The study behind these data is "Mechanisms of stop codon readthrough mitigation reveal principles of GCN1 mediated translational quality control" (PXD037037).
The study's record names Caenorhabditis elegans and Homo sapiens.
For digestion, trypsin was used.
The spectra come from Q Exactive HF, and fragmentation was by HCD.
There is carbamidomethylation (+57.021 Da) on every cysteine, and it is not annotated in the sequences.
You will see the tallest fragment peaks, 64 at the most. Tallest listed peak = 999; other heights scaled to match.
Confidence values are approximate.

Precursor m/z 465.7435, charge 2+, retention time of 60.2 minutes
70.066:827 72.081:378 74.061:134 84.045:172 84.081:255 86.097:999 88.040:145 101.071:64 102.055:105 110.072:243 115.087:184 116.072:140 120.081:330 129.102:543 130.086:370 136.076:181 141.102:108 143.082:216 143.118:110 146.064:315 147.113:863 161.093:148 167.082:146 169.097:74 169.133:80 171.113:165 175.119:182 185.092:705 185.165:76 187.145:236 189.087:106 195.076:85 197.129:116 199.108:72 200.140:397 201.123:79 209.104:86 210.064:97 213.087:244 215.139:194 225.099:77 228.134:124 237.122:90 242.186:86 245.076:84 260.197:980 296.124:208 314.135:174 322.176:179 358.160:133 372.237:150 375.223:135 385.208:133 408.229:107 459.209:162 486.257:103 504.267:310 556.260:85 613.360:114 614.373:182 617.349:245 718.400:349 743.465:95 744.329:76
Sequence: DPTIEDIK
Chance of being right: 0.99
Modified residues: none
Formula: C40H67N9O16
Monoisotopic mass: 929.4706 Da
Mass error: +2.0 ppm
Matched intensity: 65%
Backbone bonds with an ion: 7 of 7
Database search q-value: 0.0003
Neutral mass: 929.472 Da
Fragment matches: 70.066 (Imm-P), 74.061 (Imm-T), 84.045 (Imm-E-H2O), 84.081 (Imm-K-NH3), 86.097 (Imm-L/I), 88.040 (a1), 102.055 (Imm-E), 129.102 (y1-H2O), 130.086 (y1-NH3), 147.113 (y1), 171.113 (int PT-CO), 185.092 (a2), 187.145 (int TI-CO), 195.076 (b2-H2O), 197.129 (int TI-H2O), 199.108 (int PT), 213.087 (b2), 215.139 (int TI), 242.186 (y2-H2O), 245.076 (int ED), 260.197 (y2), 296.124 (b3-H2O), 314.135 (b3), 358.160 (int IED), 375.223 (y3), 408.229 (y7^2+), 459.209 (int TIED), 486.257 (y4-H2O), 504.267 (y4), 556.260 (b5), 617.349 (y5), 718.400 (y6)